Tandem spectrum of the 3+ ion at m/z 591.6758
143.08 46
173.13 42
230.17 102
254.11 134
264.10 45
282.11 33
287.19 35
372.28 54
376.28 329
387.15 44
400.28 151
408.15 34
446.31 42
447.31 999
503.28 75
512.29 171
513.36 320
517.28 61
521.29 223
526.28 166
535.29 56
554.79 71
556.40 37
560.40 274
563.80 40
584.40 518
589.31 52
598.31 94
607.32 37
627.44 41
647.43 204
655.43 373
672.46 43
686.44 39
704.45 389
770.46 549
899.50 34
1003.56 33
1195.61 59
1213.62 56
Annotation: 376.28 y1+, 447.31 y2+, 560.40 y3+, 647.43 y4+, 704.45 y5+, 1003.56 y8+, 287.19 b1+, 400.28 b2+, 513.36 b3+, 584.40 b4+, 655.43 b5+, 770.46 b6+, 899.50 b7+, 1213.62 b11+, 686.44 y5-H2O+, 1195.61 b11-H2O+, 372.28 a2+, 556.40 a4+, 627.44 a5+, 143.08 internal AA, 387.15 internal AADE, 230.17 tag ion
Rank 1: (+229.16)-GILAADES(-18.01)TGSIAK(+229.16)
How sure: tentative
Runners-up: (+229.16)-GILAADEST(-18.01)GSIAK(+229.16), speculative
Measured neutral mass: 1772.006 Da

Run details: Sample origin: Mus musculus. Conditions of this sample: strain: C57BL/6J; material: quadriceps muscle; extract: TiO2 phosphopeptide enrichment (acetyl-lysine flow-through); sex: female; mixed groups: young, aged, aged + Corylin, pooled reference. Proteins were digested with trypsin. The mass spectrometer used for acquisition was Orbitrap Fusion Lumos.